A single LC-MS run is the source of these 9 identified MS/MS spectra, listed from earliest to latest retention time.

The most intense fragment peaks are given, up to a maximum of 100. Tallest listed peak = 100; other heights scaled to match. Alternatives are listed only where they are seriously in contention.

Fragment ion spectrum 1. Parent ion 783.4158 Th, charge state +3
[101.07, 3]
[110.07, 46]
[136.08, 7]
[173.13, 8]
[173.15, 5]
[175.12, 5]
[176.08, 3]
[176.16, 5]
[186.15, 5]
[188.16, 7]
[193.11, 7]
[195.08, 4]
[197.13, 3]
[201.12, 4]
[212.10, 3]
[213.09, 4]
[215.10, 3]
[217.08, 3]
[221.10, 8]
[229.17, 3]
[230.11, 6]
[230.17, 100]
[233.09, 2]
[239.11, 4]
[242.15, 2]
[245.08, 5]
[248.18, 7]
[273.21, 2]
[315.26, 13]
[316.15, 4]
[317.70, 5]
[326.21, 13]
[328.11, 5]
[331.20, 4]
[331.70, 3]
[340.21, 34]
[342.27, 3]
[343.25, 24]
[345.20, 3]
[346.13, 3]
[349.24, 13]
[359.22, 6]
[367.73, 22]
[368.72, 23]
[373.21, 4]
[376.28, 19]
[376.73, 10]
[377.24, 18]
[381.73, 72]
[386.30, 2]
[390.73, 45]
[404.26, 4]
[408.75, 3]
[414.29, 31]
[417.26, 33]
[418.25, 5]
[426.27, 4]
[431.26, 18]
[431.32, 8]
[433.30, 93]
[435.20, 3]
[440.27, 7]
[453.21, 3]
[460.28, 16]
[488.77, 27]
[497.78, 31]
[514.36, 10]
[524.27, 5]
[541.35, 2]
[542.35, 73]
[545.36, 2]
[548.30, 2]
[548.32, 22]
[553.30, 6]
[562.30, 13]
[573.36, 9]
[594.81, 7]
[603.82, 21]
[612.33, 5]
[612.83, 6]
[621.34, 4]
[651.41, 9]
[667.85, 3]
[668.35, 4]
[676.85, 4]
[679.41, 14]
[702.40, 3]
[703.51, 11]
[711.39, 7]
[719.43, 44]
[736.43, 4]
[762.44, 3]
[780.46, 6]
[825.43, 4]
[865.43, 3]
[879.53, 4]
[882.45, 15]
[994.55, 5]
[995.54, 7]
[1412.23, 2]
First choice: (+229.16)-IAQHTVDETQLGNYDGK(+229.16) with an M+1 precursor [strong]
PTMs: a TMT 6/10/11-plex tag on the N-terminus and a TMT 6/10/11-plex tag on K17 | Intensity explained: 71% | Protein's organism: Emiliania huxleyi
Matched peaks: 101.07 = imm Q, 110.07 = imm H, 136.08 = imm Y, 173.13 = int. TV-CO, 201.12 = int. TV, 212.10 = int. TQ-H2O, 215.10 = int. VD, 217.08 = int. DE-CO, 221.10 = int. HT-H2O, 230.11 = int. TQ, 230.17 = intact tag, 239.11 = int. HT, 242.15 = int. QL, 245.08 = int. DE, 315.26 = a1, 316.15 = int. TVD, 328.11 = int. DET-H2O, 331.20 = b4-H2O^2, 331.70 = b4-NH3^2, 340.21 = b4^2, 343.25 = b1, 346.13 = int. DET, 376.28 = y1, 381.73 = b5-H2O^2, 386.30 = a2, 390.73 = b5^2, 414.29 = b2, 431.26 = b6-H2O^2, 433.30 = y2, 440.27 = b6^2, 453.21 = int. HTVD, 488.77 = b7-H2O^2, 497.78 = b7^2, 514.36 = a3, 542.35 = b3, 548.32 = y3, 553.30 = b8-H2O^2, 562.30 = b8^2, 603.82 = b9-H2O^2, 612.83 = b9^2, 651.41 = a4, 667.85 = b10-H2O^2, 668.35 = b10-H2O^2 13C, 676.85 = b10^2, 679.41 = b4, 711.39 = y4, 762.44 = b5-H2O, 780.46 = b5, 825.43 = y5, 865.43 = y6-NH3, 879.53 = b6, 882.45 = y6, 994.55 = b7, 995.54 = y7

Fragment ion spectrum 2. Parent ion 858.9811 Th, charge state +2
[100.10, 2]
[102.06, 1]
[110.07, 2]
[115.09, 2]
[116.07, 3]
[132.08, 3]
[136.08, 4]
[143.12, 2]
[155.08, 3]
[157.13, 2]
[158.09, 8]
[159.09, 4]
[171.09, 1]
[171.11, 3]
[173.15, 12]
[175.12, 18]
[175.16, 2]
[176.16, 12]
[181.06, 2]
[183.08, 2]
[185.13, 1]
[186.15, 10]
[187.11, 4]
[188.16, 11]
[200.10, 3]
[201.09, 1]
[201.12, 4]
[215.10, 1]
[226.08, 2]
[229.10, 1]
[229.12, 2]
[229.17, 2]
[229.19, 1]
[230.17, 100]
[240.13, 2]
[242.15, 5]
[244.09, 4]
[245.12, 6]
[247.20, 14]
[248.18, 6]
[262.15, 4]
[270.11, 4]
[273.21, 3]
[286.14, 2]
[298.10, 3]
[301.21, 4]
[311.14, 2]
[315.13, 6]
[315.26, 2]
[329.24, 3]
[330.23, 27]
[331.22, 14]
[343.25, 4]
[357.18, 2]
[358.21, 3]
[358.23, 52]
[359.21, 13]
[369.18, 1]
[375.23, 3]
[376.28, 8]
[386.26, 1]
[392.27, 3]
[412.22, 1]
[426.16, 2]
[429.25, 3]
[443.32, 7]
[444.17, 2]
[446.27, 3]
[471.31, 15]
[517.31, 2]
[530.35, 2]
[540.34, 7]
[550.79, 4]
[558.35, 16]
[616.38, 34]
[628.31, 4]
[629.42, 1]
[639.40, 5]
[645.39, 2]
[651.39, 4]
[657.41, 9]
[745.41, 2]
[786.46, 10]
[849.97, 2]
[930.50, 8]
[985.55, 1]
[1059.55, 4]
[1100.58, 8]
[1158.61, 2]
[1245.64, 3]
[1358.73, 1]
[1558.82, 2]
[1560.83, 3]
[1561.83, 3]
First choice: (+229.16)-QLSVEAQDVAALSR with an M+1 precursor [very strong]
PTMs: a TMT 6/10/11-plex tag on the N-terminus | Intensity explained: 68%
Matched peaks: 102.06 = imm E, 143.12 = int. VA-CO, 157.13 = int. AL-CO, 158.09 = y1-NH3, 171.11 = int. VA, 175.12 = y1, 183.08 = int. EA-H2O, 185.13 = int. AL, 187.11 = int. SV, 200.10 = int. AQ, 201.09 = int. EA, 201.12 = int. LS, 215.10 = int. DV, 229.12 = int. VE, 230.17 = intact tag, 242.15 = int. VAA, 244.09 = int. QD, 245.12 = y2-NH3, 262.15 = y2, 286.14 = int. DVA, 315.13 = int. AQD, 330.23 = a1, 357.18 = int. DVAA, 358.21 = y3-NH3, 358.23 = b1, 375.23 = y3, 429.25 = y4-NH3, 443.32 = a2, 444.17 = int. EAQD, 446.27 = y4, 471.31 = b2, 517.31 = y5, 530.35 = a3, 540.34 = b3-H2O, 558.35 = b3, 616.38 = y6, 629.42 = a4, 639.40 = b4-H2O, 657.41 = b4, 786.46 = b5, 849.97 = p-NH3^2, 930.50 = y9, 985.55 = b7, 1059.55 = y10, 1100.58 = b8, 1158.61 = y11, 1245.64 = y12, 1358.73 = y13

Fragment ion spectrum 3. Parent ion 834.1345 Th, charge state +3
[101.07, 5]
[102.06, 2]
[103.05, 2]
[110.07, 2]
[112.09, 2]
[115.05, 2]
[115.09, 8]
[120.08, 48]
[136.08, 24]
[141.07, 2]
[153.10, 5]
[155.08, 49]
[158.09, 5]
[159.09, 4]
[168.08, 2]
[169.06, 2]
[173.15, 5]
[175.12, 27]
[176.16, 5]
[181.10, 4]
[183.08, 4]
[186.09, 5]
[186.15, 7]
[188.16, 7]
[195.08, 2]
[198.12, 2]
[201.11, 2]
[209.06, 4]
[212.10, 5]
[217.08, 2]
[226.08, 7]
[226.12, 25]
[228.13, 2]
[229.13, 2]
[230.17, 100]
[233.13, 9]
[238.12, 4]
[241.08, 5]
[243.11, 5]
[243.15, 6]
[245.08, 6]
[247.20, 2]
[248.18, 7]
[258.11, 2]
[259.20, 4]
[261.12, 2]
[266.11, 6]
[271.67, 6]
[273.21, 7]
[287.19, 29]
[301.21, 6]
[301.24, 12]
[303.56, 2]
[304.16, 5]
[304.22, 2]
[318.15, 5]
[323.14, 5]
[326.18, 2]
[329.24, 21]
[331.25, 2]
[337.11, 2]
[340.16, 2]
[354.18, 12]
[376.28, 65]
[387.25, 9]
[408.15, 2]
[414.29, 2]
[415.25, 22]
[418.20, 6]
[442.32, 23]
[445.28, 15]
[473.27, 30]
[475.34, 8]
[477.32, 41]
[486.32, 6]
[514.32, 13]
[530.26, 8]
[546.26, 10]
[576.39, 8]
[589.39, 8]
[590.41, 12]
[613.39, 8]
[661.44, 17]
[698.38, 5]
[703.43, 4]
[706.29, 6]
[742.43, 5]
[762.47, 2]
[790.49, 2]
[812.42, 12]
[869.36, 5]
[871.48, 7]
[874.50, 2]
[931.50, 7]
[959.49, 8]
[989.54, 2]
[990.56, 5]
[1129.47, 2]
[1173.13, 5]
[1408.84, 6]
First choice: (+229.16)-GQVVEEINRPGTPMWTVK(+229.16) with an M+1 precursor [very strong]
PTMs: a TMT 6/10/11-plex tag on the N-terminus and a TMT 6/10/11-plex tag on K18 | Intensity explained: 32% | Protein's organism: Emiliania huxleyi
Matched peaks: 101.07 = imm Q, 102.06 = imm E, 112.09 = imm R-NH3, 159.09 = imm W, 230.17 = intact tag, 259.20 = a1, 287.19 = b1, 376.28 = y1, 387.25 = a2, 415.25 = b2, 475.34 = y2, 486.32 = a3, 514.32 = b3, 576.39 = y3, 613.39 = b4, 742.43 = b5, 762.47 = y4, 871.48 = b6, 990.56 = y6

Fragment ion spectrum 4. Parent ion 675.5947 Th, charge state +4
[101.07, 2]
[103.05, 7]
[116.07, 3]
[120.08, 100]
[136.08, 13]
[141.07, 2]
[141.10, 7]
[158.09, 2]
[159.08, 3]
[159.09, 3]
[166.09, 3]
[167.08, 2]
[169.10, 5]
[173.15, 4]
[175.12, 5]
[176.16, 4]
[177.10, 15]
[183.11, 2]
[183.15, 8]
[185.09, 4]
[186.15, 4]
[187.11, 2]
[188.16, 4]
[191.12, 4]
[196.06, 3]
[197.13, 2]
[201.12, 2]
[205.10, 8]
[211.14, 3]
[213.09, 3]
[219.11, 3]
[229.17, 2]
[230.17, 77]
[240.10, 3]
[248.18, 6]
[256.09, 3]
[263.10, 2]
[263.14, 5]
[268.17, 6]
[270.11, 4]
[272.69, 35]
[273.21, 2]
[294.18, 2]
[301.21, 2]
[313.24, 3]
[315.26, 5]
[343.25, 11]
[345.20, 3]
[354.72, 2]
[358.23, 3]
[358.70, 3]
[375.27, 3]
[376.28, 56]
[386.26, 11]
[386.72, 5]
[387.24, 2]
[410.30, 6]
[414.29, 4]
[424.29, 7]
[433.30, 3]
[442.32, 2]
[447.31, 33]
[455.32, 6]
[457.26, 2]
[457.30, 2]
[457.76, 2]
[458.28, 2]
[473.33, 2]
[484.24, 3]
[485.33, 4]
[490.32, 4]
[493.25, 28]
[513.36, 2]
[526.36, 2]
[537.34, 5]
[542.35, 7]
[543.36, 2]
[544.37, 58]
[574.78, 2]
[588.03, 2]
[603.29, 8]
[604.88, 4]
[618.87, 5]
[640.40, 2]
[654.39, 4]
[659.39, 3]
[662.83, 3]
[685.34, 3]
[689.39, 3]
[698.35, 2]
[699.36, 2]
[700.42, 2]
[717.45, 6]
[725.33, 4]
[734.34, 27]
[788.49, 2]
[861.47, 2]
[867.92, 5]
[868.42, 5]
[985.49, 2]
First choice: (+229.16)-GSGREPGDYGFDPLGFASDPAK(+229.16) with an M+1 precursor [very strong]
PTMs: a TMT 6/10/11-plex tag on the N-terminus and a TMT 6/10/11-plex tag on K22 | Intensity explained: 70%
Matched peaks: 120.08 = imm F, 136.08 = imm Y, 141.07 = int. AS-H2O, 141.10 = int. PA-CO, 159.08 = int. AS, 169.10 = int. PA, 177.10 = int. GF-CO, 183.15 = int. PL-CO, 185.09 = int. DP-CO, 191.12 = int. FA-CO, 205.10 = int. GF, 211.14 = int. PL, 213.09 = int. DP, 219.11 = int. FA, 230.17 = intact tag, 263.10 = int. FD, 268.17 = int. PLG, 270.11 = int. PGD, 272.69 = y3^2, 294.18 = b4^2, 358.70 = b5^2, 376.28 = y1, 447.31 = y2, 484.24 = b8-H2O^2, 493.25 = b8^2, 526.36 = y3-H2O, 544.37 = y3, 574.78 = b9^2, 603.29 = b10^2, 659.39 = y4, 699.36 = b5-NH3, 725.33 = b12-H2O^2, 734.34 = b12^2, 867.92 = b15^2, 868.42 = b15^2 13C, 985.49 = b8

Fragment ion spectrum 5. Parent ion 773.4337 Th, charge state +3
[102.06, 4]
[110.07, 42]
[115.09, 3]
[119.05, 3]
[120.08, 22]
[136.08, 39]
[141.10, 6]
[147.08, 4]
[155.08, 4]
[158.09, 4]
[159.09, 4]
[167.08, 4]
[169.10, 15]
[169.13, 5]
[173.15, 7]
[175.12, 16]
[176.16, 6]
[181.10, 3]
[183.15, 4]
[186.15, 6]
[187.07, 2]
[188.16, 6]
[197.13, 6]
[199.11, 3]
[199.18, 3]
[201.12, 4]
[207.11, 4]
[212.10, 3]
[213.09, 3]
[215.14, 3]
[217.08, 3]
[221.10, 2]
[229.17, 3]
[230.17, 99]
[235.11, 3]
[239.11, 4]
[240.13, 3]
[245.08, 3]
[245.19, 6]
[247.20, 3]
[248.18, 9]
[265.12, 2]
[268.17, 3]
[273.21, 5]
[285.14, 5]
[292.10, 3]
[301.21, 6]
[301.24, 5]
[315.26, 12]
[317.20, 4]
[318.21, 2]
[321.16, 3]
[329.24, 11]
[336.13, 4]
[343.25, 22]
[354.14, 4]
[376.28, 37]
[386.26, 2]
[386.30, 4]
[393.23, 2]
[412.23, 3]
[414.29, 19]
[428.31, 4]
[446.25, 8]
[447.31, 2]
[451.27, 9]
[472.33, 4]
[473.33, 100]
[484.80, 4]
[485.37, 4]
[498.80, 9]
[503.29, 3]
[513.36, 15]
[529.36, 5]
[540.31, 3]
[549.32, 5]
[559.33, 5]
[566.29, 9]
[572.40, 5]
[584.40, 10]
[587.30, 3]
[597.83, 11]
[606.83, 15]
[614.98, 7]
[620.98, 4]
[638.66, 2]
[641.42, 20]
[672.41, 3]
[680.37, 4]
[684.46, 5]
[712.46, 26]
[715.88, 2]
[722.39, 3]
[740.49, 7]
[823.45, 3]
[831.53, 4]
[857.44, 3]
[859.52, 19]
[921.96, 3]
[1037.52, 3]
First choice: (+229.16)-LAVAGAFHTDFM(+15.99)APAVPK(+229.16) with an M+1 precursor [very strong]
PTMs: a TMT 6/10/11-plex tag on the N-terminus, oxidation on M12 and a TMT 6/10/11-plex tag on K18 | Intensity explained: 66%
Matched peaks: 110.07 = imm H, 120.08 = imm F, 141.10 = int. AP-CO, 169.10 = int. AP, 169.13 = int. VP-CO, 197.13 = int. VP, 217.08 = int. TD, 221.10 = int. HT-H2O, 230.17 = intact tag, 239.11 = int. HT, 240.13 = int. APA, 268.17 = int. PAV, 285.14 = int. FH, 315.26 = a1, 336.13 = int. HTD-H2O, 343.25 = b1, 354.14 = int. HTD, 376.28 = y1, 386.30 = a2, 414.29 = b2, 473.33 = y2, 485.37 = a3, 498.80 = b8^2, 513.36 = b3, 540.31 = b9-H2O^2, 549.32 = b9^2, 572.40 = y3, 584.40 = b4, 597.83 = b10-H2O^2, 606.83 = b10^2, 641.42 = b5, 680.37 = b11^2, 684.46 = a6, 712.46 = b6, 740.49 = y5, 831.53 = a7, 859.52 = b7

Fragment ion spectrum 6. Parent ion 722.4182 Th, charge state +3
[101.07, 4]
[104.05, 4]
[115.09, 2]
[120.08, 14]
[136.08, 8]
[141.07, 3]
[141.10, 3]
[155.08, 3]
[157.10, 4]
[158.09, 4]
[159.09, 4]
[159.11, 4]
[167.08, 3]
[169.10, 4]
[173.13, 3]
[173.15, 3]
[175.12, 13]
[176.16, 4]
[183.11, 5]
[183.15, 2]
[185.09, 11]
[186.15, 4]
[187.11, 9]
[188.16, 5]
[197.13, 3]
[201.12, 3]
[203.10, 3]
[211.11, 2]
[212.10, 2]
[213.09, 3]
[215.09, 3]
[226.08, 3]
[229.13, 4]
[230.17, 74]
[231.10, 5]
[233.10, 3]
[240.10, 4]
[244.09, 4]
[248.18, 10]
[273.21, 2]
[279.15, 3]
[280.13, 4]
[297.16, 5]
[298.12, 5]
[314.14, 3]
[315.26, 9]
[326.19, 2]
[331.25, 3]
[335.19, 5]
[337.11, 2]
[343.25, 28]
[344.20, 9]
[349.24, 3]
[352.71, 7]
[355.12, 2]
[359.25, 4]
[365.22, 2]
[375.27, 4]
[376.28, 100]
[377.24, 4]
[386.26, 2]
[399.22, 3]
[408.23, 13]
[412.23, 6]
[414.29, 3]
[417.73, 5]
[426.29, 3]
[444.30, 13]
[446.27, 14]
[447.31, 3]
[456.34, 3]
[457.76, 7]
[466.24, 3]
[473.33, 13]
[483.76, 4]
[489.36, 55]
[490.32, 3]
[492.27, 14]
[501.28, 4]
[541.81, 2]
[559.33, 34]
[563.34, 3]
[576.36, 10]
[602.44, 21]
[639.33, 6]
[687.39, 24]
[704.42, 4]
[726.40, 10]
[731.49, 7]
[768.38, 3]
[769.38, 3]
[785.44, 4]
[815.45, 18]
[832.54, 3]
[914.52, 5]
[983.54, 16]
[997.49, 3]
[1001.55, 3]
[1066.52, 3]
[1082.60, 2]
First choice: (+229.16)-ITDQQVSVMTTELIK(+229.16) with an M+1 precursor [very strong]
PTMs: a TMT 6/10/11-plex tag on the N-terminus and a TMT 6/10/11-plex tag on K15 | Intensity explained: 59%
Matched peaks: 101.07 = imm Q, 104.05 = imm M, 159.11 = int. VS-CO, 169.10 = int. VS-H2O, 185.09 = int. TT-H2O, 187.11 = int. VS, 203.10 = int. TT, 213.09 = int. TE-H2O, 215.09 = int. MT-H2O, 230.17 = intact tag, 231.10 = int. TE, 233.10 = int. MT, 244.09 = int. DQ, 315.26 = a1, 343.25 = b1, 359.25 = y1-NH3, 376.28 = y1, 426.29 = b2-H2O, 444.30 = b2, 489.36 = y2, 559.33 = b3, 602.44 = y3, 687.39 = b4, 731.49 = y4, 815.45 = b5, 832.54 = y5, 914.52 = b6, 983.54 = b7-H2O, 1001.55 = b7, 1082.60 = b8-H2O

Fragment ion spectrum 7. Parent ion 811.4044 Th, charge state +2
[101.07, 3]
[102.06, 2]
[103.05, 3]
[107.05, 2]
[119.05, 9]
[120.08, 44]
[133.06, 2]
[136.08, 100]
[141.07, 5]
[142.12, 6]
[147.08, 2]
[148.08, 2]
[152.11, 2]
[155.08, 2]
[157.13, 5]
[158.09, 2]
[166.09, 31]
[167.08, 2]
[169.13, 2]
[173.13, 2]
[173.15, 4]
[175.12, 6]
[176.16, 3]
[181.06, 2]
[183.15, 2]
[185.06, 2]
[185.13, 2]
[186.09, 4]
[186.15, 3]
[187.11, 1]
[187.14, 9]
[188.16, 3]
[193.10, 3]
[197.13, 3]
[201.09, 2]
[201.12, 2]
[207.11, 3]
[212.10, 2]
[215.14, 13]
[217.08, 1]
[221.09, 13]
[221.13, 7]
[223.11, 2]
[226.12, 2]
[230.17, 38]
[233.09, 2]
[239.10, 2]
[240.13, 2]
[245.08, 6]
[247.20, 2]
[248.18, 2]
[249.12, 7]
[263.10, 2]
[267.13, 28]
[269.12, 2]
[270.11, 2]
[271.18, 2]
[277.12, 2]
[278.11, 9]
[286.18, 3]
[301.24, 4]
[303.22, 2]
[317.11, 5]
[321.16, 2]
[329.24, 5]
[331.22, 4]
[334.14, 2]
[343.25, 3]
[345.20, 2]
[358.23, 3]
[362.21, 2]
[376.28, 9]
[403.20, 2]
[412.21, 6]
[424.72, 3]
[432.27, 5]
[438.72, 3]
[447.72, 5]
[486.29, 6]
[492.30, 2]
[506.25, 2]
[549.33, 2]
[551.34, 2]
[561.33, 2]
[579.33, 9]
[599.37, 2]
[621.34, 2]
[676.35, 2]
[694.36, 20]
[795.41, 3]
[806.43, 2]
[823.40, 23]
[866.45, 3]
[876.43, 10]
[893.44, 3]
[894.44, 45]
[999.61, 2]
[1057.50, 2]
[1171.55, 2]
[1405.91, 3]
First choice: (+229.16)-TTFDEAYGGAITF [very strong]
PTMs: a TMT 6/10/11-plex tag on the N-terminus | Intensity explained: 72% | Protein's organism: Emiliania huxleyi
Matched peaks: 102.06 = imm E, 120.08 = imm F, 136.08 = imm Y, 148.08 = y1-H2O, 157.13 = int. AI-CO, 166.09 = y1, 185.13 = int. AI, 186.09 = int. GGA, 187.14 = int. IT-CO, 193.10 = int. YG-CO, 197.13 = int. IT-H2O, 201.09 = int. EA, 215.14 = int. IT, 217.08 = int. DE-CO, 221.09 = int. YG, 230.17 = intact tag, 245.08 = int. DE, 249.12 = y2-H2O, 263.10 = int. FD, 267.13 = y2, 278.11 = int. YGG, 286.18 = int. AIT, 303.22 = a1, 331.22 = b1, 362.21 = y3-H2O, 432.27 = b2, 551.34 = a3, 561.33 = b3-H2O, 579.33 = b3, 676.35 = b4-H2O, 694.36 = b4, 795.41 = a5, 823.40 = b5, 866.45 = a6, 876.43 = b6-H2O, 894.44 = b6, 1057.50 = b7, 1171.55 = b9

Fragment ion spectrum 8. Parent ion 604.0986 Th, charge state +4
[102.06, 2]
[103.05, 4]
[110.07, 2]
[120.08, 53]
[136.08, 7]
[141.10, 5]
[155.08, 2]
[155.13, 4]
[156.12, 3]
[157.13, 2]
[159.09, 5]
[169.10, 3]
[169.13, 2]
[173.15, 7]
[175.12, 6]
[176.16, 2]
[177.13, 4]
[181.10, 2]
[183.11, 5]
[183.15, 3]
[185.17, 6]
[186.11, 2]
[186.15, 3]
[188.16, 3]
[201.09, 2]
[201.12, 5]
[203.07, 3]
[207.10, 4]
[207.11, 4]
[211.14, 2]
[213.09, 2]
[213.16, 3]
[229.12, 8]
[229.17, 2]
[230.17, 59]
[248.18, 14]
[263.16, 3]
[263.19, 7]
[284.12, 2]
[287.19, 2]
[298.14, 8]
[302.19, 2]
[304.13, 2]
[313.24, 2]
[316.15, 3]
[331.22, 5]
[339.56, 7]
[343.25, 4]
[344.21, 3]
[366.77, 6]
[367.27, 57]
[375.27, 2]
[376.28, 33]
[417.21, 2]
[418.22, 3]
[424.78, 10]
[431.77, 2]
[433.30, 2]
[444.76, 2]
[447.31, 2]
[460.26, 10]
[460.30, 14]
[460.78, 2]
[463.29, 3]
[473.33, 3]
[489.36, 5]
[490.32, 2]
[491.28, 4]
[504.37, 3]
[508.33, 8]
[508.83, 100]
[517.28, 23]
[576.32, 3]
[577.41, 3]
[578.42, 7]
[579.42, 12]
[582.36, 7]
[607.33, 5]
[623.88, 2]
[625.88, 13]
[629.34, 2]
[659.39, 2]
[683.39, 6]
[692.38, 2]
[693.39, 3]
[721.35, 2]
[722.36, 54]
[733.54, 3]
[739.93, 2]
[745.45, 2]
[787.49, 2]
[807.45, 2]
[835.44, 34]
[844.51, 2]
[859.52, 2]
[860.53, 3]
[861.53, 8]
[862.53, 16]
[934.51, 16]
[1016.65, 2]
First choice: (+229.16)-TEFDLVLDSFPADK(+229.16)K(+229.16) with an M+1 precursor [very strong]
PTMs: a TMT 6/10/11-plex tag on the N-terminus, a TMT 6/10/11-plex tag on K14 and a TMT 6/10/11-plex tag on K15 | Intensity explained: 67%
Matched peaks: 102.06 = imm E, 120.08 = imm F, 141.10 = int. PA-CO, 169.10 = int. PA, 185.17 = int. LV-CO, 201.12 = int. DL-CO, 203.07 = int. DS, 213.16 = int. LV, 229.12 = int. DL, 230.17 = intact tag, 284.12 = int. PAD, 298.14 = int. LDS-H2O, 316.15 = int. LDS, 331.22 = b1, 339.56 = y5^3, 367.27 = y2^2, 376.28 = y1, 424.78 = y3^2, 460.26 = b2, 460.30 = y4^2, 508.83 = y5^2, 582.36 = y6^2, 607.33 = b3, 625.88 = y7^2, 683.39 = y8^2, 722.36 = b4, 733.54 = y2, 739.93 = y9^2, 807.45 = a5, 835.44 = b5, 934.51 = b6, 1016.65 = y5

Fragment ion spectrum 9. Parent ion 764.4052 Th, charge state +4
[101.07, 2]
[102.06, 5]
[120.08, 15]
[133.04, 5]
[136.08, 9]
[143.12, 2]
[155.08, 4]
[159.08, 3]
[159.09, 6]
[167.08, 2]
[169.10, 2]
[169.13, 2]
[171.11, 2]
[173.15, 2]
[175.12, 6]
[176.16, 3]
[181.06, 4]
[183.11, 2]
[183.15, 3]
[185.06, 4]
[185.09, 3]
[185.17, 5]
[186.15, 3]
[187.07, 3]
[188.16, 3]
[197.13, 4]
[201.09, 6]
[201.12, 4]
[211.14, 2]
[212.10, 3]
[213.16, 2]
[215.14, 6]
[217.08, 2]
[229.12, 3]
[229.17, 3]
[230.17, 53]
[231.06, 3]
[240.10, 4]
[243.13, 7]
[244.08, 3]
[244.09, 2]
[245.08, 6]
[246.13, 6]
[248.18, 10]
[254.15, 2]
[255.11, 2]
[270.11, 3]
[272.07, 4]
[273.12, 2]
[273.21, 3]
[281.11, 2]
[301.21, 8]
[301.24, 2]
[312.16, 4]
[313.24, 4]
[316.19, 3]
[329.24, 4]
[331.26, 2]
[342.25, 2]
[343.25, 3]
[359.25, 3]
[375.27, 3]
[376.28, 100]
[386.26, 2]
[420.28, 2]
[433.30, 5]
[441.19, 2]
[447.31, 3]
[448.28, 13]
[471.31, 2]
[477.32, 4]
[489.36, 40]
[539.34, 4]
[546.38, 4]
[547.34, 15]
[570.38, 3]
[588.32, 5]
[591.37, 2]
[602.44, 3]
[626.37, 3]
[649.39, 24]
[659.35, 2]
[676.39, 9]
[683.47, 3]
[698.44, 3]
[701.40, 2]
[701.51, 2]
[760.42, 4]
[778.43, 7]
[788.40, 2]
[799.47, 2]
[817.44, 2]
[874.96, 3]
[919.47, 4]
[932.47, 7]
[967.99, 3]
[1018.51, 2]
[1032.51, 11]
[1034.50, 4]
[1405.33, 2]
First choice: (+229.16)-AFVEQDDELK(+229.16)DDAEVLEC(+57.02)LK(+229.16) with an M+1 precursor [very strong]
PTMs: a TMT 6/10/11-plex tag on the N-terminus, a TMT 6/10/11-plex tag on K10, carbamidomethylation on C18 and a TMT 6/10/11-plex tag on K20 | Intensity explained: 68% | Protein's organism: Emiliania huxleyi
Matched peaks: 101.07 = imm Q, 102.06 = imm E, 120.08 = imm F, 133.04 = imm C(cam), 159.08 = int. DA-CO, 185.17 = int. VL-CO, 187.07 = int. DA, 201.09 = int. AE, 201.12 = int. VE-CO, 213.16 = int. VL, 215.14 = int. EL-CO, 217.08 = int. DE-CO, 229.12 = int. VE, 230.17 = intact tag, 231.06 = int. DD, 243.13 = int. EL, 244.09 = int. QD, 245.08 = int. DE, 273.21 = a1, 301.21 = b1, 359.25 = y1-NH3, 376.28 = y1, 420.28 = a2, 448.28 = b2, 489.36 = y2, 547.34 = b3, 588.32 = int. K(+229.16)DD, 649.39 = y3, 659.35 = int. K(+229.16)DDA, 676.39 = b4, 701.40 = int. LK(+229.16)DD, 760.42 = y4-H2O, 778.43 = y4, 817.44 = b10^2, 874.96 = b11^2, 919.47 = b6, 932.47 = b12^2, 967.99 = b13^2, 1032.51 = b14^2, 1034.50 = b7

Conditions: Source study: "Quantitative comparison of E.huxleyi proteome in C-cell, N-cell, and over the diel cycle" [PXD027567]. The sample analysed here came from Emiliania huxleyi. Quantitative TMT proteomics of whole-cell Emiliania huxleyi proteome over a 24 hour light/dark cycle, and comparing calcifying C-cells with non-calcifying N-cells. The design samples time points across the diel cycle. The proteins were cleaved with trypsin. Spectra were acquired by HCD fragmentation; the instrument was Q Exactive HF.